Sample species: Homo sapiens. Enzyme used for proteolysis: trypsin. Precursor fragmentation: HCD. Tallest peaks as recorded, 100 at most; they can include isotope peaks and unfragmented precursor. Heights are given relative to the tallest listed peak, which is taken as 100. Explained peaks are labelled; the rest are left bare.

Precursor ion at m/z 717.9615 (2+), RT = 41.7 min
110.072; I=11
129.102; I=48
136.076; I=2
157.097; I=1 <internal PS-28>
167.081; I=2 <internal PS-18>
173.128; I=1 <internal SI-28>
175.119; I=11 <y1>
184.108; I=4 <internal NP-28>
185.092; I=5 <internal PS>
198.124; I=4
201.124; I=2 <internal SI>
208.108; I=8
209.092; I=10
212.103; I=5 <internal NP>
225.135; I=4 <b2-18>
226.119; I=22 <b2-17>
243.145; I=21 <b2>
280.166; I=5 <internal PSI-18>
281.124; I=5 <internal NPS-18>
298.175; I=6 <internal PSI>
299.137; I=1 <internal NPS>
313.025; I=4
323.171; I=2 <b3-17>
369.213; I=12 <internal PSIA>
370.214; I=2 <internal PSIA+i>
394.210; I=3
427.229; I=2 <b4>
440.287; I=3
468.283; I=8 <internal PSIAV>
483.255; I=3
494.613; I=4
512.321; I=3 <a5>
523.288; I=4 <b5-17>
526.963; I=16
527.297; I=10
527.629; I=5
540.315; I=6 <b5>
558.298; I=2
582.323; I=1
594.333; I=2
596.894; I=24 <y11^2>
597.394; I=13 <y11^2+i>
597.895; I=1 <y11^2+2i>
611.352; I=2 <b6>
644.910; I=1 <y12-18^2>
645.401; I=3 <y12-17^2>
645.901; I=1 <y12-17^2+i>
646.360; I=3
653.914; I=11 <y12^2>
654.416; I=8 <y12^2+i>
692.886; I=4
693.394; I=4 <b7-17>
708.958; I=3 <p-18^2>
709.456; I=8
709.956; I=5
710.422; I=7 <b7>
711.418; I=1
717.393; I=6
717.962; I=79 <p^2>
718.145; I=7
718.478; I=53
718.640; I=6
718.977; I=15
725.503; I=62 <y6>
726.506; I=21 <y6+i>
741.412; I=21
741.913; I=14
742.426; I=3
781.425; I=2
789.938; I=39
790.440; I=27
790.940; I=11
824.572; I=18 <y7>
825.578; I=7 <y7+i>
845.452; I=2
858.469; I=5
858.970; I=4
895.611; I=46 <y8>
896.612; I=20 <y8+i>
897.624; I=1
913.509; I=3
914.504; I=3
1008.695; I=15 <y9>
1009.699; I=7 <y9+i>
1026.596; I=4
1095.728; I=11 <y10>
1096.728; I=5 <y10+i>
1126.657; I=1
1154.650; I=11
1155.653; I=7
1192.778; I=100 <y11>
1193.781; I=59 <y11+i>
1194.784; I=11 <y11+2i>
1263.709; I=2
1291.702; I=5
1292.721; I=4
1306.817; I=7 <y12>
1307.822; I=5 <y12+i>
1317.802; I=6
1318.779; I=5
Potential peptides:
- KNPSIAVPIVLKR: 99%
PTMs: none; Calculated mass: 1433.9082 Da; Share of listed intensity explained: 62%; Protein: Paired amphipathic helix protein Sin3a (SIN3A, Q96ST3); Protein's organism: Homo sapiens; Observed mass: 1433.908 Da